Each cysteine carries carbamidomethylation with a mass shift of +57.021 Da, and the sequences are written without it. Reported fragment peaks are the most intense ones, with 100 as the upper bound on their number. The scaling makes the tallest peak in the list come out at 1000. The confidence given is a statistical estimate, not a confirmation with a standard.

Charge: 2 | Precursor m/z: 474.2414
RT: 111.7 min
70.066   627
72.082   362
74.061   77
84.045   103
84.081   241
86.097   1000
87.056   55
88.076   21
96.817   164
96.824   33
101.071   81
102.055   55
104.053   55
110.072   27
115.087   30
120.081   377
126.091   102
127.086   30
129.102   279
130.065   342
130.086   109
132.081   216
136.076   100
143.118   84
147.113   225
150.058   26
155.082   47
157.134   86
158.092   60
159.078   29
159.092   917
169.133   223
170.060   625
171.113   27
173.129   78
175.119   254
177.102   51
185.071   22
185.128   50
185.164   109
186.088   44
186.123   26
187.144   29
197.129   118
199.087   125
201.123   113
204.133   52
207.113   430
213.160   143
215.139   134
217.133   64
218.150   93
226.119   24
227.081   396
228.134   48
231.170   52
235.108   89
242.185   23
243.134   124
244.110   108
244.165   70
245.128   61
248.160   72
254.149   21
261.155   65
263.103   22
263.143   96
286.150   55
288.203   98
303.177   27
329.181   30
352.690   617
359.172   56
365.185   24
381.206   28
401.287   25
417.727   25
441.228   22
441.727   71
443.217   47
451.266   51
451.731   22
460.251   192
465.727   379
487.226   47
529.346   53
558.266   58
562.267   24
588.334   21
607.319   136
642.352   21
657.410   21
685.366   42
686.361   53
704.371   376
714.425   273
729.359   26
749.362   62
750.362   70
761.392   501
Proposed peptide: WGPFNQAK
Assignment confidence: 0.99
Alternative assignments: none
Precursor error: +2.3 ppm
Matched intensity: 42%
Measured neutral mass: 946.468 Da
Cleavage: one end was not made by the enzyme
Order not fixed by the main ion series: N5-Q6
What each peak is: imm P = 70.066, imm Q-NH3 = 84.045, imm K-NH3 = 84.081, imm N = 87.056, imm Q = 101.071, imm F = 120.081, y1-H2O = 129.102, y1-NH3 = 130.086, y1 = 147.113, imm W = 159.092, y2-NH3 = 201.123, y2 = 218.150, b2 = 244.110, y3-NH3 = 329.181, y6++ = 352.690, int(PFN) = 359.172, y4 = 460.251, parent-NH3++ = 465.727, int(PFNQ) = 487.226, int(PFNQA) = 558.266, y5 = 607.319, y6 = 704.371, y7 = 761.392

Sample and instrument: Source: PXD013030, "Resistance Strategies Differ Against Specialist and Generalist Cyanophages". Experimental condition: organism: Synechococcus; treatment: uninfected. Digested with trypsin. Mass spectrometer Q Exactive, fragmentation HCD.